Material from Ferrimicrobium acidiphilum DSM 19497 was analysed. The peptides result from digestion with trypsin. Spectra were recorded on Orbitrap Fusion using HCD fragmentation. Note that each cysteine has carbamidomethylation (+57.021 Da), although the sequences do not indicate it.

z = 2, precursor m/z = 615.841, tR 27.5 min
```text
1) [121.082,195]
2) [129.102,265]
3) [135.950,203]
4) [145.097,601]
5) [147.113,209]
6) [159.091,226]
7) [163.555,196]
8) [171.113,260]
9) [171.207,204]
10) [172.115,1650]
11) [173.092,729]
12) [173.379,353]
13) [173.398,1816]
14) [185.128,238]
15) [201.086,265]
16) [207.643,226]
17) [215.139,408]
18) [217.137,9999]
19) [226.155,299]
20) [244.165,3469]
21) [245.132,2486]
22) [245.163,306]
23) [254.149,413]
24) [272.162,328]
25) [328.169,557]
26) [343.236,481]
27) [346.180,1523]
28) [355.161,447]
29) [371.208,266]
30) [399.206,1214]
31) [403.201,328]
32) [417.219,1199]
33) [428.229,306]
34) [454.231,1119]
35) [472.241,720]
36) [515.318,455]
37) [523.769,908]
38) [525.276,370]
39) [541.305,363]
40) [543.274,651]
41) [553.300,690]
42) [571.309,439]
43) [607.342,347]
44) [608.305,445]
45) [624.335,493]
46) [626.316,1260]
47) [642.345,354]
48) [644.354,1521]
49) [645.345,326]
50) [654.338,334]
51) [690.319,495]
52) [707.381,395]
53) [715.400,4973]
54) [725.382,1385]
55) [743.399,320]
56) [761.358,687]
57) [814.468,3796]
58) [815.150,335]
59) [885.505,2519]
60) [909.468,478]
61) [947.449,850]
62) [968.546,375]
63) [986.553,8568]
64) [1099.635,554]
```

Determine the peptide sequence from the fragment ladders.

Given a precursor m/z of 615.841 and a charge of 2+, the neutral mass equals 1229.667 Da.

Here is the y series, read from the C-terminus and starting from water plus a proton (19.018):
y1 147.113: +128.095 = K
y2 244.165: +97.052 = P
y3 343.236: +99.071 = V
y5 515.318: +172.082 = a gap that could be A + T
y7 715.400: +200.082 = a gap that could be A + E
y8 814.468: +99.068 = V
y9 885.505: +71.037 = A
y10 986.553: +101.048 = T
y11 1099.635: +113.082 = L/I
The whole peptide (MH+) lies 131.04 above the last y ion, matching M

b ladder, read from the N-terminal end, beginning with a proton (1.007):
b2 245.132: +244.125 = a gap that could be F + P, or L/I + M
b3 346.180: +101.048 = T
b4 417.219: +71.039 = A

That gives MLTAV(200.082 Da)(172.082 Da)VPK; these steps do not settle the rest. L is written for L/I.

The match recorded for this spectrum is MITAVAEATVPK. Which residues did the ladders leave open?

200.082 = AE (calculated 200.080)
172.082 = AT (calculated 172.085)
The whole peptide comes to 1229.669 Da, against 1229.667 measured.

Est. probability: 0.99
Peak annotations: 217.137 a2, 986.553 y10, 715.400 y7, 814.468 y8, 244.165 y2, 885.505 y9, 245.132 b2, 346.180 b3, 399.206 b4-18, 417.219 b4, 173.092 internal-TA, 145.097 internal-TA-28, 328.169 b3-18, 1099.635 y11, 343.236 y3, 515.318 y5, 254.149 internal-TAV-18, 215.139 internal-IT, 968.546 y10-18, 272.162 internal-TAV, 226.155 y2-18, 129.102 y1-18, 201.086 internal-AE, 171.113 internal-AV, 147.113 y1